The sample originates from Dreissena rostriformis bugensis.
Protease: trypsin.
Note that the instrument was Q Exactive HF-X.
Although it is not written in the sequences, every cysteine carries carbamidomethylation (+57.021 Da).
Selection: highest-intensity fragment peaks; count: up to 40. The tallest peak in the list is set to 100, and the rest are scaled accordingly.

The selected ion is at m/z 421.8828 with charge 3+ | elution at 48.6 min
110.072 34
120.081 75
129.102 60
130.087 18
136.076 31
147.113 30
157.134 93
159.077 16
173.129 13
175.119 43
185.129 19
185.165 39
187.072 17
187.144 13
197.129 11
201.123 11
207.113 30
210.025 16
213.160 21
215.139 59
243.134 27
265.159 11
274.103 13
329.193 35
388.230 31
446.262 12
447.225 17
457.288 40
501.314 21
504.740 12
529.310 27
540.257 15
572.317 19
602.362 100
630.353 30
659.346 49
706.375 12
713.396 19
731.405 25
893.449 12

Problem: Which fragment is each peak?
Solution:
175.119	y1
329.193	y3
457.288	y4
572.317	y5
659.346	y6
893.449	y8
447.225	y8 2+
504.740	y9 2+
540.257	y10 2+
185.129	b2
157.134	a2
274.103	ADS internal
120.081	Imm-F

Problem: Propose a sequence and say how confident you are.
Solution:
#1 AIADSFSDKPGR	99%

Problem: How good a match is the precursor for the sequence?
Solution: By calculation the m/z is 421.8824, which means an error of +0.8 ppm.